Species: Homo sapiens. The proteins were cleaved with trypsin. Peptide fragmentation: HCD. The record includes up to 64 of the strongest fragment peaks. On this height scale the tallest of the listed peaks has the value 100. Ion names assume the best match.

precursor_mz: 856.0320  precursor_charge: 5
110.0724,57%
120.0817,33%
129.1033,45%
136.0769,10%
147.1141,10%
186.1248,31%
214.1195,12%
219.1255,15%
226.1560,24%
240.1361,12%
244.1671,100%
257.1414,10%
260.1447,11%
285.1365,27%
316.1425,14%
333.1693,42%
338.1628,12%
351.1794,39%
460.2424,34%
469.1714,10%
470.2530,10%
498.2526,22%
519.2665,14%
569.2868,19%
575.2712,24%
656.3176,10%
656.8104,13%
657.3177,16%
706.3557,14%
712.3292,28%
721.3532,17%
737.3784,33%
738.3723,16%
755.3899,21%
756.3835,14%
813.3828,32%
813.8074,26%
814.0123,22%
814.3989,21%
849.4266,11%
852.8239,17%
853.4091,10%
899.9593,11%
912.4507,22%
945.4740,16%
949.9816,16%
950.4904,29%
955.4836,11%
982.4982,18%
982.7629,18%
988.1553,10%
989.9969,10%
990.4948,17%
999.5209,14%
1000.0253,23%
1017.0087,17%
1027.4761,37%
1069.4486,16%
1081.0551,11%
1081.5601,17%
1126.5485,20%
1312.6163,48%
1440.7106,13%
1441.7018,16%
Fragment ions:
y(1): 147.1141
y(2): 244.1671
y(4): 460.2424
y(5): 575.2712
y(6): 712.3292
y(7): 813.3828
y(8): 912.4507
y(9): 1027.4761
y(10): 1126.5485
y(12): 1312.6163
y(12)++: 656.8104
y(13): 1440.7106
y(17)++: 949.9816
y(18)++: 999.5209
y(19)++: 1081.0551
b(2): 214.1195
b(3): 351.1794
b(4): 498.2526
b(5): 569.2868
b(6): 656.3176
b(7): 755.3899
b(17)++: 989.9969
y(1)-H2O: 129.1033
y(2)-H2O: 226.1560
b(3)-H2O: 333.1693
b(7)-H2O: 737.3784
b(7)-NH3: 738.3723
b(9)-H2O: 950.4904
b(10)-H2O++: 519.2665
b(16)-NH3++: 899.9593
a(2): 186.1248
a(4): 470.2530
int(HF-CO): 257.1414
int(MK): 260.1447
int(HF): 285.1365
int(HDSE): 469.1714
immonium H: 110.0724
immonium F: 120.0817
immonium Y: 136.0769
y(12)++ isotope: 657.3177
b(17)++ isotope: 990.4948
y(18)++ isotope: 1000.0253
y(19)++ isotope: 1081.5601
y(13) isotope: 1441.7018
First choice: NVHFASVVNSFIEKENYHYVTILMKGEVDVTHDSEPK
Chance of being right: 99%
PTMs: none
Calculated mass: 4275.0947 Da
Share of listed intensity explained: 77%
Bond coverage: 21 of 36
Source protein: Nucleotide triphosphate diphosphatase NUDT15 (NUDT15, Q9NV35)
Measured neutral mass: 4275.124 Da
Residues the ladder does not order: N1-V2, V8-Y17, T21-M24, G26-E27, S34-E35